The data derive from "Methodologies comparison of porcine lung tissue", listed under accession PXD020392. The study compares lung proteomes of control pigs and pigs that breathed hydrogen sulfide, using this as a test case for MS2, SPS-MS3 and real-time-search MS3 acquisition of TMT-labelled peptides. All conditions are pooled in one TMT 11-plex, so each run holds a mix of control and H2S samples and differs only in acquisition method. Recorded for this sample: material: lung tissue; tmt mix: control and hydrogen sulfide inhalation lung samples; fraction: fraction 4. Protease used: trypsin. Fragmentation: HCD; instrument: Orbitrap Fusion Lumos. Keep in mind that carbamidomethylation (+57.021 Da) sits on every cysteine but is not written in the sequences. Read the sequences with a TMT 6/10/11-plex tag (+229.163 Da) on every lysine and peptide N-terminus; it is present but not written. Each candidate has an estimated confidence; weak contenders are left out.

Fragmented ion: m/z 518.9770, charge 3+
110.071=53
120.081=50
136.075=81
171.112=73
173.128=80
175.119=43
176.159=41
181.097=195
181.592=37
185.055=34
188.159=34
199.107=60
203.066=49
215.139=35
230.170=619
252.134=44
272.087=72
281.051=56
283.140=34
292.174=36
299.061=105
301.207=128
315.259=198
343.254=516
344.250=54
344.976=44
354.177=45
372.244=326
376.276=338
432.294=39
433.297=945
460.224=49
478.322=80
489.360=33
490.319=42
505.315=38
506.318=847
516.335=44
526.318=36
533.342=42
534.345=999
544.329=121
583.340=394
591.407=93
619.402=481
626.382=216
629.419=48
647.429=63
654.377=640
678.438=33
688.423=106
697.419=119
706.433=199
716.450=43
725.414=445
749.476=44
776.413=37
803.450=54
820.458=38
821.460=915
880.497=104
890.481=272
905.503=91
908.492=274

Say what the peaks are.
ion	m/z
y3	534.345
y2	433.297
b5	821.460
b2	506.318
tag ion	230.170
b1	343.254
b3	619.402
y1	376.276
b6	908.492
b6-H2O	890.481
b4	706.433
a1	315.259
b4-H2O	688.423
a6	880.497
a3	591.407
imm. Y	136.075
a2	478.322
y4	647.429
b5-H2O	803.450
int(SD)	203.066
y4-H2O	629.419
y3-H2O	516.335
y5-H2O	716.450
int(LT)	215.139
int(SD-H2O)	185.055
a4	678.438

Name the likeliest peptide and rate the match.
IYLSDSLTGK (prob. 99%)